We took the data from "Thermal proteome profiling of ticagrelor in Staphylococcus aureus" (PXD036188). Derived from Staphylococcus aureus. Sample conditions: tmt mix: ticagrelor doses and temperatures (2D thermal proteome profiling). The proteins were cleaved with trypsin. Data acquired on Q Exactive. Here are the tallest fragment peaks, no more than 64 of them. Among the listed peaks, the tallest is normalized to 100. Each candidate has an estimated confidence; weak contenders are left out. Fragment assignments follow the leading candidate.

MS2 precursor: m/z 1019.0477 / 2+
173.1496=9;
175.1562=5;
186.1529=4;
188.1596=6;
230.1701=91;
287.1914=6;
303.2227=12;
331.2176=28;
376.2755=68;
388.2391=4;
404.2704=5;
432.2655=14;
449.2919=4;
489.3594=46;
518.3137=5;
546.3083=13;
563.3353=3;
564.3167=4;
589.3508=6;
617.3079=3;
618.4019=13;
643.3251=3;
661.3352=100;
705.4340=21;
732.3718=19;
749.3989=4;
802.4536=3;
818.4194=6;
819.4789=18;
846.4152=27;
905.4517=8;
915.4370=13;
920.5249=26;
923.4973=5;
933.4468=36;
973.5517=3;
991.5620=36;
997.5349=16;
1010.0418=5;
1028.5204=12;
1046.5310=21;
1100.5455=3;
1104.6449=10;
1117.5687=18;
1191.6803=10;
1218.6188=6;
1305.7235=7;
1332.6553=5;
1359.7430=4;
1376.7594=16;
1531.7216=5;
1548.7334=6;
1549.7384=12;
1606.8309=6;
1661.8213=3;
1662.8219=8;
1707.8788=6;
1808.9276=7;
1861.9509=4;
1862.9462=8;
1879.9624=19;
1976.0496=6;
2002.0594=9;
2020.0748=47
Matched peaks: 376.28 -> y1 | 489.36 -> y2 | 618.40 -> y3 | 705.43 -> y4 | 819.48 -> y5 | 920.52 -> y6 | 991.56 -> y7 | 1104.64 -> y8 | 1191.68 -> y9 | 1305.72 -> y10 | 1376.76 -> y11 | 331.22 -> b1 | 432.27 -> b2 | 546.31 -> b3 | 661.34 -> b4 | 732.37 -> b5 | 846.42 -> b6 | 933.45 -> b7 | 1046.53 -> b8 | 1117.57 -> b9 | 1218.62 -> b10 | 1332.66 -> b11 | 1548.73 -> b13 | 1661.82 -> b14 | 802.45 -> y5-NH3 | 973.55 -> y7-H2O | 1359.74 -> y11-NH3 | 643.33 -> b4-H2O | 915.44 -> b7-H2O | 1028.52 -> b8-H2O | 1100.55 -> b9-NH3 | 303.22 -> a1 | 404.27 -> a2 | 518.31 -> a3 | 818.42 -> a6 | 905.45 -> a7 | 1010.04 -> precursor-H2O(2+) | 230.17 -> cleaved tag
Leading candidate: [TMT6plex]-TTNDANSIATNSELK[TMT6plex], probability 0.99
Elemental formula: C79[13C]8H147N21[15N]2O32
Precursor error: +0.8 ppm
Intensity explained: 77%
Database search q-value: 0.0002
Protein: Clumping factor B (clfB, Q99R07)
Position in protein: 150-164
Organism: Staphylococcus aureus
Precursor neutral mass: 2036.081 Da
Order not fixed by the main ion series: none